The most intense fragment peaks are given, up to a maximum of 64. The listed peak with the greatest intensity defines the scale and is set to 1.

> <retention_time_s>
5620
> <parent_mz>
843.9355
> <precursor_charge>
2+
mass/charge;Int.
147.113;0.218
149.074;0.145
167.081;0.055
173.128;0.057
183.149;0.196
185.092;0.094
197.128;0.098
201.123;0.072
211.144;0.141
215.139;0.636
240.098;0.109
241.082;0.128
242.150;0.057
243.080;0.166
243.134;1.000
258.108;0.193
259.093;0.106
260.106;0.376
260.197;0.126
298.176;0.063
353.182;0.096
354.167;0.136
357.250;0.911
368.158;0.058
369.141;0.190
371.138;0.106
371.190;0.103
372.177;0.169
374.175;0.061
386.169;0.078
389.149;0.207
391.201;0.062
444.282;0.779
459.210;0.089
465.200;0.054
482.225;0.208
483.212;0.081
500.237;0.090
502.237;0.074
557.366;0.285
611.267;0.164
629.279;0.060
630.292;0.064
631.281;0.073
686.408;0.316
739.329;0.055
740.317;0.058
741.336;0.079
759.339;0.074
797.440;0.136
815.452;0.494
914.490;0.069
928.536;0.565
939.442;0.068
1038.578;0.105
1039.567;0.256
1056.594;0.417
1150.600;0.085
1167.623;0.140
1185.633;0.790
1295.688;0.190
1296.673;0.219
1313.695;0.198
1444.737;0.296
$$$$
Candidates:
1. LEMQEQLEELSPIK (prob. 99%)
Modifications: none
Molecular formula: C73H123N17O26S
Monoisotopic mass: 1685.8546 Da
Precursor error: +1.1 ppm
Explained intensity: 87%
Bonds covered: 12 of 13
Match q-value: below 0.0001
Stretches of unproven order: L1-E2
Matched peaks:
  147.11 y(1)
  167.08 internal SP-H2O
  173.13 internal LS-CO
  183.15 internal PI-CO
  185.09 internal SP
  201.12 internal LS
  211.14 internal PI
  215.14 a(2)
  240.10 internal QE-H2O
  241.08 internal EE-H2O
  242.15 internal QL
  243.13 b(2)
  258.11 internal QE
  259.09 internal EE
  260.11 internal MQ
  260.20 y(2)
  298.18 internal LSP
  353.18 internal EQL-H2O
  354.17 internal LEE-H2O
  357.25 y(3)
  368.16 internal QEQ-H2O
  371.14 internal EMQ-H2O
  371.19 internal EQL
  372.18 internal LEE
  374.18 b(3)
  386.17 internal QEQ
  389.15 internal EMQ
  444.28 y(4)
  459.21 internal EELS
  500.24 internal EQLE
  502.24 b(4)
  557.37 y(5)
  631.28 b(5)
  686.41 y(6)
  759.34 b(6)
  797.44 y(7)-H2O
  815.45 y(7)
  928.54 y(8)
  1038.58 y(9)-H2O
  1039.57 y(9)-NH3
  1056.59 y(9)
  1167.62 y(10)-H2O
  1185.63 y(10)
  1295.69 y(11)-H2O
  1296.67 y(11)-NH3
  1313.70 y(11)
  1444.74 y(12)

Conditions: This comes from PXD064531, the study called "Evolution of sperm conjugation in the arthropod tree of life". The sample: organism: Cuerna striata; material: spermatostyles (pooled from several males); extract: SDS-PAGE gel slice, in-gel tryptic digest; fraction: gel slice 2. Protease for the digest: trypsin. The experiment used Orbitrap Fusion Lumos as its mass spectrometer.